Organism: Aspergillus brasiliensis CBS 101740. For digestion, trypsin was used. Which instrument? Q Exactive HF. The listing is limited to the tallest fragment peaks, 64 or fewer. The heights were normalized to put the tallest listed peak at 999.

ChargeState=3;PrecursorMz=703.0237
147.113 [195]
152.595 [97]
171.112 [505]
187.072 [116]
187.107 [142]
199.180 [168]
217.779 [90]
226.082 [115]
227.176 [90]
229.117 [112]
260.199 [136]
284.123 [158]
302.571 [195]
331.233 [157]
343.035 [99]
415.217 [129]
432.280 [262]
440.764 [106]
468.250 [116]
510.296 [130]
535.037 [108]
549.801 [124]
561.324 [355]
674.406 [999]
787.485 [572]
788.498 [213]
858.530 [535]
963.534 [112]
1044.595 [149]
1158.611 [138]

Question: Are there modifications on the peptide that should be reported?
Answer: None to report.

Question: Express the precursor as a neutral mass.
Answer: A neutral mass of 2106.049 Da follows from (m/z − 1.00728) × 3.

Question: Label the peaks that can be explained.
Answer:
147.113	y1 +K
260.199	y2 +I
331.233	y3 +A
432.280	y4 +T
561.324	y5 +E
674.406	y6 +I
787.485	y7 +I
858.530	y8 +A
1044.595	y10 +GE
171.112	b2 +AV
187.072	GE internal
187.107	SV internal
199.180	II-CO internal
227.176	II internal
229.117	VE internal
415.217	IETA internal

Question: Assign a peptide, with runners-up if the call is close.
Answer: AVANYDSVENGEAIIETAIK (99%)